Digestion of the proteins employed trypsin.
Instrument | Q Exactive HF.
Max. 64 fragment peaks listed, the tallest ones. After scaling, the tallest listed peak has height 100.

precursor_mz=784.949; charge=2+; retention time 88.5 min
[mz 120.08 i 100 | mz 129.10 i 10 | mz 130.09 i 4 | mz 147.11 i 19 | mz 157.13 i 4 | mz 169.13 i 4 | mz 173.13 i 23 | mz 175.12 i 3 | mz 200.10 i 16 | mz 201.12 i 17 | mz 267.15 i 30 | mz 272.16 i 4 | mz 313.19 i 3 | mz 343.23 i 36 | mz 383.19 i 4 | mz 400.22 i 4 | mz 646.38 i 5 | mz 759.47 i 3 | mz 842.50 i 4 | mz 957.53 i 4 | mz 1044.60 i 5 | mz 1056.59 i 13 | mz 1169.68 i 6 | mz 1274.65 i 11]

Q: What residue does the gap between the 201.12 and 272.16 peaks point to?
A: The residue matching the gap of 71.04 is alanine (A), residue mass 71.04.

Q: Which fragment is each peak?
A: y1 at 147.11, y3 at 343.23, y8 at 842.50, y9 at 957.53, y10 at 1056.59, y11 at 1169.68, b2 at 201.12, b3 at 272.16, b4 at 400.22, y1-18 at 129.10, y1-17 at 130.09, b4-17 at 383.19, a2 at 173.13, internal-AQ at 200.10, internal-IAQ at 313.19

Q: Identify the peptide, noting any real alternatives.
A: SIAQLVDSGELIPVK (99%)

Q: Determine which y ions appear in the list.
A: y1, y3, y8, y9, y10 and y11.

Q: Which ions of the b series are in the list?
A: b2, b3 and b4.